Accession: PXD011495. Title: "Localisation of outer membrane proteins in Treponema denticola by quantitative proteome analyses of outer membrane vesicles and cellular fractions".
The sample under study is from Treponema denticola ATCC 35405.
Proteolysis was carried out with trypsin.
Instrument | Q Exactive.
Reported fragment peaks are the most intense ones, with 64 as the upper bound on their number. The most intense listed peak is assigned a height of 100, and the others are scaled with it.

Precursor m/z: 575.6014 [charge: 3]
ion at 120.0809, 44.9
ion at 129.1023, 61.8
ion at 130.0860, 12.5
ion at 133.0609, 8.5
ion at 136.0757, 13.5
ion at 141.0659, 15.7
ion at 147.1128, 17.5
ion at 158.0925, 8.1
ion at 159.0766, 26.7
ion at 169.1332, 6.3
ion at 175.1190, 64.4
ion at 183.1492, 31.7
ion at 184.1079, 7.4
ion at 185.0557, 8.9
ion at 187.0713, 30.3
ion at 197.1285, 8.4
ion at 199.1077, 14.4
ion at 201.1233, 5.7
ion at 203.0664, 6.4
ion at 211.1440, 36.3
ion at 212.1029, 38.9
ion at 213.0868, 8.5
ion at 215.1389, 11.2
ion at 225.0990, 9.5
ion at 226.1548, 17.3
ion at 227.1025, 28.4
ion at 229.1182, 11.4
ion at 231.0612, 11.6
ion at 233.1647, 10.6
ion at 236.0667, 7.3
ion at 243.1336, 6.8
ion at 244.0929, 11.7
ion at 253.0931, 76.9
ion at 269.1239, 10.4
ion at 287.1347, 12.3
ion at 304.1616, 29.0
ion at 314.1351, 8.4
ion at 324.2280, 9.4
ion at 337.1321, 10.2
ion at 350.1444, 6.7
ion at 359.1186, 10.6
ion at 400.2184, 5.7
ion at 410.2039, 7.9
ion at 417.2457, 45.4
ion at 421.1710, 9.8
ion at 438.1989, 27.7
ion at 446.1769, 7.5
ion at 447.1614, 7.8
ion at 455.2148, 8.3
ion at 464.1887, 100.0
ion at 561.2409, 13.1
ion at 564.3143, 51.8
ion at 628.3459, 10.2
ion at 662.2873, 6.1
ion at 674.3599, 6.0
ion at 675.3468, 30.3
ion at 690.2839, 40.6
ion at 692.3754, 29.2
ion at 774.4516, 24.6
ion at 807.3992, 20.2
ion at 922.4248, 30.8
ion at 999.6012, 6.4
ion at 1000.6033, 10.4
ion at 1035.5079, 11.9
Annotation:
ion	m/z
y1 +R	175.1190
y2 +E	304.1616
y3 +I	417.2457
y4 +F	564.3143
y5 +Q	692.3754
y6 +D	807.3992
y7 +D	922.4248
y8 +I	1035.5079
b2 +DH	253.0931
b3 +P	350.1444
b4 +N	464.1887
b5 +P	561.2409
b6 +E	690.2839
y1-NH3	158.0925
y2-NH3	287.1347
y3-NH3	400.2184
y5-H2O	674.3599
y5-NH3	675.3468
b4-H2O	446.1769
b4-NH3	447.1614
b6-NH3++	337.1321
a2	225.0990
a6	662.2873
PN-CO internal	184.1079
PE-CO internal	199.1077
ID-CO internal	201.1233
DD-CO internal	203.0664
PN internal	212.1029
EI-CO internal	215.1389
PE internal	227.1025
ID internal	229.1182
DD internal	231.0612
EI internal	243.1336
DQ internal	244.0929
DDQ internal	359.1186
PNPE internal	438.1989
PEID internal	455.2148
imm F	120.0809
Best candidate: DHPNPEIDDQFIER - very high
Modified residues: none; Chemical formula: C74H109N21O27; Precursor error: +1.3 ppm; Share of listed intensity explained: 67%; Cleavages seen: 12 of 13; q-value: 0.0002; Protein match: Lipoprotein (TDE_0423, Q73QM0); Protein positions: 270-283; Species: Treponema denticola; Observed mass: 1723.782 Da; Order not shown by the fragments: D1-H2